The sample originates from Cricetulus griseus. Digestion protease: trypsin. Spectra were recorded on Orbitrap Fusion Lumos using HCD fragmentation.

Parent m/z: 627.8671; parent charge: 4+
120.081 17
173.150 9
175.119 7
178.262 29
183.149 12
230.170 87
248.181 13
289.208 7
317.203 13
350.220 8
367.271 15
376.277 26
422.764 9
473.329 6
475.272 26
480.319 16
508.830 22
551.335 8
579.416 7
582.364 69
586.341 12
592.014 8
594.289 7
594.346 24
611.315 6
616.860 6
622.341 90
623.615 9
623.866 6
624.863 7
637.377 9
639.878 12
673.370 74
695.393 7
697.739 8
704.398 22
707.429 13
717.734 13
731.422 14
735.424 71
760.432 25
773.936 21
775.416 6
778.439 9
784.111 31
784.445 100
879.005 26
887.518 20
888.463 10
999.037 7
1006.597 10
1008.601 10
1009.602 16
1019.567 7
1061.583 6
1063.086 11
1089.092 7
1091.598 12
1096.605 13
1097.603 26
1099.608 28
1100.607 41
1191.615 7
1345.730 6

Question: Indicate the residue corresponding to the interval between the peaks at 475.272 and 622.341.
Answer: The observed gap, 147.069, agrees with the residue mass of phenylalanine (F), 147.068.

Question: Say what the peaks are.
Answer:
ion	m/z
y1	376.277
y2^2	367.271
y4^2	480.319
y5^2	508.830
y6^2	582.364
y7^2	639.878
y8^2	704.398
y11^2	887.518
y11^3	592.014
y14^3	697.739
y15^3	731.422
b1	317.203
b3	475.272
b4	622.341
b5	735.424
b8^2	551.335
b10	1345.730
b10^2	673.370
b12^2	775.416
b14^2	888.463
y8-H2O^2	695.393
y9-NH3^2	773.936
y11-NH3^2	879.005
a1	289.208
a4	594.346
a5	707.429
parent-NH3^4	623.615
int(PIRED)	611.315
imm. F	120.081
cleaved tag	230.170
parent-NH3^4 isotope	623.866

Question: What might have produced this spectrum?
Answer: (tmt)-STGFIPIREDFGPEK(tmt)K(tmt)
Confidence: 99%